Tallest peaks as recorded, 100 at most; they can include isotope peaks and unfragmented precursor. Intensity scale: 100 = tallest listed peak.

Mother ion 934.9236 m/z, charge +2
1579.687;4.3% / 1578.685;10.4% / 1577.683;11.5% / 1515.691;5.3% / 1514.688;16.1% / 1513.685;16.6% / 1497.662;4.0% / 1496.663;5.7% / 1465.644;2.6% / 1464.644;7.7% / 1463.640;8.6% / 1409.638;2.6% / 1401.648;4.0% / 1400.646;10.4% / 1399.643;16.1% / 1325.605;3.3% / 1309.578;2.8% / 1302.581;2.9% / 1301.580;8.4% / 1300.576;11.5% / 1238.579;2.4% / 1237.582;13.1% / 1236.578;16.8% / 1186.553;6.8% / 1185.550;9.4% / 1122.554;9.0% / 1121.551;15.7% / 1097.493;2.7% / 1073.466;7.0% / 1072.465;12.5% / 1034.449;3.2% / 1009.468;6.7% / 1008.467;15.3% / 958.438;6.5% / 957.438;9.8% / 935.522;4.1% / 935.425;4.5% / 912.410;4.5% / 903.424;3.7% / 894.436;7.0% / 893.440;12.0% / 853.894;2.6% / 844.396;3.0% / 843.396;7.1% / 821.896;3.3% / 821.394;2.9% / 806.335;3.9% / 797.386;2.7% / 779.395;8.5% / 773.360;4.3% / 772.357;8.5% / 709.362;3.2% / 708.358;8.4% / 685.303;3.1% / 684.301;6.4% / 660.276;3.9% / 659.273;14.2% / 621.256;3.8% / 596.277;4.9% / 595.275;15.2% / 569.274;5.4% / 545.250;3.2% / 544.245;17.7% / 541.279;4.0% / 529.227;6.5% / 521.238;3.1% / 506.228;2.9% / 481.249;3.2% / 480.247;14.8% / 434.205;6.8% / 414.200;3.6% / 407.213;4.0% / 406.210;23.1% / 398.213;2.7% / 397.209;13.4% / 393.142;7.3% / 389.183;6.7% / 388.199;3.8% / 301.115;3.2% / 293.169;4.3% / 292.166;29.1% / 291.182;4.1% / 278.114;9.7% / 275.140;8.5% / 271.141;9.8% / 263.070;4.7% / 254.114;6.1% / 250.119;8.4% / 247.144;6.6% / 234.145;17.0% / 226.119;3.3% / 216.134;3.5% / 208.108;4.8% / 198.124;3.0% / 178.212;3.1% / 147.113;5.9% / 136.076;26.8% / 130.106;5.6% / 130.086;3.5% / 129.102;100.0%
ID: YKNYDLDNALDM[+15.9949]YSK (near certain, 99%)
Elemental formula: C82H121N19O29S
Calculated mass: 1867.8298 Da
Bond coverage: 13 of 14
Precursor neutral mass: 1867.833 Da
Fragment assignments:
129.102,y1-H2O
292.166,b2
136.076,imm(Y)
406.210,b3
544.245,y4
234.145,y2
1236.578,y11-CH4SO
1513.685,y13-CH4SO
1514.688,y13-CH4SO 13C
1399.643,y12-CH4SO
1121.551,y10-CH4SO
1008.467,y9-CH4SO
595.275,y5-CH4SO
480.247,y4-CH4SO
659.273,y5
397.209,y3
1237.582,y11-CH4SO 13C
1072.465,y9
893.440,y8-CH4SO
1577.683,y13
1300.576,y11
1400.646,y12-CH4SO 13C
1578.685,y13 13C
957.438,y8
278.114,int(NY)
1185.550,y10
1122.554,y10-CH4SO 13C
1463.640,y12
772.357,y6
779.395,y7-CH4SO
275.140,b2-NH3
250.119,int(NY-CO)
708.358,y6-CH4SO
1301.580,y11 13C
1464.644,y12 13C
393.142,int(NYD)
843.396,y7
894.436,y8-CH4SO 13C
1073.466,y9 13C
1186.553,y10 13C
1009.468,y9-CH4SO 13C
389.183,b3-NH3
958.438,y8 13C
684.301,b5
147.113,y1
130.106,y1-H2O 13C
569.274,b4
1515.691,y13-CH4SO 13C2
596.277,y5-CH4SO 13C
263.070,int(DM[+15.9949])
912.410,b7
1579.687,y13 13C2
773.360,y6 13C
293.169,b2 13C
1401.648,y12-CH4SO 13C2
541.279,a4
407.213,b3 13C
660.276,y5 13C
388.199,b3-H2O
414.200,int(LDNA)
216.134,y2-H2O
130.086,y1-NH3
1325.605,b11
545.250,y4 13C
709.362,y6-CH4SO 13C
301.115,int(DNA)
481.249,y4-CH4SO 13C
521.238,int(KNYD)
685.303,b5 13C
844.396,y7 13C
506.228,int(NYDL)
1302.581,y11 13C2
398.213,y3 13C
1097.493,b9
797.386,b6
1465.644,y12 13C2
1238.579,y11-CH4SO 13C2

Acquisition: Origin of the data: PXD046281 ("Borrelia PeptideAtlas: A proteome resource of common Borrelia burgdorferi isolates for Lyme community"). organism=Borreliella burgdorferi. Conditions of this sample: run type: fraction series; strain: B31-5A4; extract: total proteome, high pH reversed-phase fractionation; fraction: fraction 14.